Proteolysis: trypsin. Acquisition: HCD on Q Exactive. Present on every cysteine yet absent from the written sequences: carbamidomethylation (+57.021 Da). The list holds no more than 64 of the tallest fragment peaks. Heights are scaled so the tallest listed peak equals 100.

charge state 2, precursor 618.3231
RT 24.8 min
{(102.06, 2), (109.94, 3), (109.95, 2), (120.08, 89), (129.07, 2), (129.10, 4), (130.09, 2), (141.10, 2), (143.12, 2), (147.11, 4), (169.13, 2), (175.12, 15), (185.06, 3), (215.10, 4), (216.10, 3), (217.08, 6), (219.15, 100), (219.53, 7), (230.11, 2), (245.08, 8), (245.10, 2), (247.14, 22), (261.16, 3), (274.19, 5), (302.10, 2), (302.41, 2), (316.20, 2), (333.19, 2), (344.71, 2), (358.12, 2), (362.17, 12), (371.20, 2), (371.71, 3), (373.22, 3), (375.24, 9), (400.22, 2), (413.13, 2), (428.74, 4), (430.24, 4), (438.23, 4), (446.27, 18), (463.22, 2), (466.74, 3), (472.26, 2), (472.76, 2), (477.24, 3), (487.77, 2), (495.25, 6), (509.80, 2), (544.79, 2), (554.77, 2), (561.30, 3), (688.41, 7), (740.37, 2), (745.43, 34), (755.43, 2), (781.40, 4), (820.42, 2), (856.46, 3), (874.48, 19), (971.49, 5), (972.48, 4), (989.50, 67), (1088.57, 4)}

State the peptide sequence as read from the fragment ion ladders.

Precursor (2+) at m/z 618.3231: neutral mass 1234.632 Da.

y ladder, starting at 19.018 for water plus a proton, read from the C-terminus:
y1 175.12: +156.10 = R
y2 274.19: +99.07 = V
y3 375.24: +101.05 = T
y4 446.27: +71.03 = A
y ion 688.41: +242.14 = a gap (could be E + L/I, or K + N, in either order)
y ion 745.43: +57.02 = G
y ion 874.48: +129.05 = E
y ion 989.50: +115.02 = D
y ion 1088.57: +99.07 = V
Going from the last y ion to the whole peptide (MH+): 147.07 = F

b ions: N-terminus first, starting mass one proton (1.007):
b2 247.14: +246.13 = a gap (could be F + V, in either order)
b3 362.17: +115.03 = D

That gives FVDEG[242.14 Da]ATVR; these steps do not settle the rest.

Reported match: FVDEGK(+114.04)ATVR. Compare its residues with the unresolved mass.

K(+114.04) weighs 242.138, for the gap of 242.14.
Total: 1234.631 Da calculated, 1234.632 Da from the precursor.

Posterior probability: 99%
Explained peaks: 219.15 a2, 120.08 imm F, 989.50 y8, 745.43 y6, 247.14 b2, 874.48 y7, 446.27 y4, 175.12 y1, 362.17 b3, 375.24 y3, 245.08 internal-DE, 688.41 y5, 217.08 internal-DE-28, 495.25 y8^2, 971.49 y8-18, 274.19 y2, 428.74 y7-18^2, 1088.57 y9, 215.10 internal-VD, 972.48 y8-17, 373.22 y6^2, 856.46 y7-18, 302.10 internal-DEG, 544.79 y9^2, 371.20 internal-GK(+114.04)A, 344.71 y5^2, 102.06 imm E, 472.26 internal-GK(+114.04)AT